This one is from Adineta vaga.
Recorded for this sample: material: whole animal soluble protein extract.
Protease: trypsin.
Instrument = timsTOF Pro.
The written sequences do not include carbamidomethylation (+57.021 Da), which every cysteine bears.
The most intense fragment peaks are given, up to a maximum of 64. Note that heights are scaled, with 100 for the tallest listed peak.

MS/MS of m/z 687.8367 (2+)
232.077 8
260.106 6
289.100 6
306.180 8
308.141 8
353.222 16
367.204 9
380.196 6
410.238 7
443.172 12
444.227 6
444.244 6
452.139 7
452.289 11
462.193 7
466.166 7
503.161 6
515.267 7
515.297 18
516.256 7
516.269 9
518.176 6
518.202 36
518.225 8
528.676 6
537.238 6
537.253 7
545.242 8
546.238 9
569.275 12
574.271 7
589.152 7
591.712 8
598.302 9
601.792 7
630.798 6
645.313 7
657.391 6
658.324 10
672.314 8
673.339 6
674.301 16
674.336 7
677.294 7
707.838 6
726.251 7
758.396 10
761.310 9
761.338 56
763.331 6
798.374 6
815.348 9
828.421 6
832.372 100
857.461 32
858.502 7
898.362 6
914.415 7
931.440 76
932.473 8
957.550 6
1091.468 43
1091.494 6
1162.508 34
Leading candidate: VLACVASRPGQCG, 0.99
Theoretical neutral mass: 1373.6544 Da | Matched intensity: 55% | Cleavages seen: 7 of 12 | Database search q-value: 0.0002 | Termini: one end was not made by the enzyme
Peak annotations: 518.202: y5+ | 674.301: y6+ +R | 761.338: y7+ +S | 832.372: y8+ +A | 931.440: y9+ +V | 1091.468: y10+ +C | 546.238: y10++ | 1162.508: y11+ +A | 444.227: b4+ | 857.461: b8+ | 815.348: y8-NH3+ | 914.415: y9-NH3+ | 537.238: y10-H2O++ | 232.077: int. AC | 260.106: int. CV | 443.172: int. PGQC